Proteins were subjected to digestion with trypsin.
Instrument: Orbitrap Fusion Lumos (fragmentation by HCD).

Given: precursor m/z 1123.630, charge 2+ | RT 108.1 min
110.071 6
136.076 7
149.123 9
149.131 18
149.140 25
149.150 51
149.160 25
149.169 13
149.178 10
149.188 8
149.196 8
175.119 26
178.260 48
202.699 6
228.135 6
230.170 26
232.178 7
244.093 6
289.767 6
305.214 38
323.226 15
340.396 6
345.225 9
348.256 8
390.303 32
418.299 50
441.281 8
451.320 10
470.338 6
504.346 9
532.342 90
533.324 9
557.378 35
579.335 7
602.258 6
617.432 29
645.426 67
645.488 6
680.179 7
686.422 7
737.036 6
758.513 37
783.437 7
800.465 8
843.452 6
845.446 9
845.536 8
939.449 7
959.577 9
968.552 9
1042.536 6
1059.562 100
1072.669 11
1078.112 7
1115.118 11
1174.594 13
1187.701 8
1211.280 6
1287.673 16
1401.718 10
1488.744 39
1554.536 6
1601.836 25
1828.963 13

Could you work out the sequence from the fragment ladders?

The precursor ion at m/z 1123.630 carries charge 2+, so its neutral mass is 2245.245 Da.

y series, reading in from the C-terminus, initial value water plus a proton (19.018):
y1 175.119: +156.101 = R
y3 345.225: +170.106 = a mass that would fit A + V, or G + L/I
y5 557.378: +212.153 = a mass that would fit L/I + V
y6 686.422: +129.044 = E
y7 800.465: +114.043 = N
y9 1059.562: +259.097 = a mass that would fit C(+57.02) + V, or M + Q
y10 1174.594: +115.032 = D
y11 1287.673: +113.079 = L/I
y12 1401.718: +114.045 = N
y13 1488.744: +87.026 = S
y14 1601.836: +113.092 = L/I
y16 1828.963: +227.127 = a mass that would fit A + R, or L/I + N, or Q + V
From the last y ion to the whole peptide (MH+): 417.29 = L/I with the terminal +304.21

b series, N-terminal end first, starting from the mass of a proton (1.007):
b1 418.299: +417.292 = L/I with the terminal +304.21
b2 532.342: +114.043 = N
b3 645.426: +113.084 = L/I
b4 758.513: +113.087 = L/I
b5 845.536: +87.023 = S
b6 959.577: +114.041 = N
b7 1072.669: +113.092 = L/I
b8 1187.701: +115.032 = D

Partial sequence: (tmtpro)-LNLLSNLD<gap 259.097>NE<gap 212.153><gap 170.106>R. Leu and Ile weigh the same, so both are written L.

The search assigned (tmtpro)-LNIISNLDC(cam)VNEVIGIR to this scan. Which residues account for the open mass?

C(cam)V accounts for the 259.097 gap (calc. 259.099).
VI accounts for the 212.153 gap (calc. 212.152).
GI accounts for the 170.106 gap (calc. 170.106).
The whole peptide comes to 2245.242 Da, against 2245.245 measured.

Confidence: 99%
Assigned peaks:
- y1, 175.119
- int(NI), 228.135
- int(NE), 244.093
- intact tag, 305.214
- y3, 345.225
- a1, 390.303
- b1, 418.299
- y4-NH3, 441.281
- a2, 504.346
- b2, 532.342
- y5, 557.378
- a3, 617.432
- b3, 645.426
- y6, 686.422
- b4, 758.513
- y7-NH3, 783.437
- y7, 800.465
- b5, 845.536
- b6, 959.577
- y9-NH3, 1042.536
- y9, 1059.562
- b7, 1072.669
- parent-NH3^2, 1115.118
- y10, 1174.594
- b8, 1187.701
- y11, 1287.673
- y12, 1401.718
- y13, 1488.744
- y14, 1601.836
- y16, 1828.963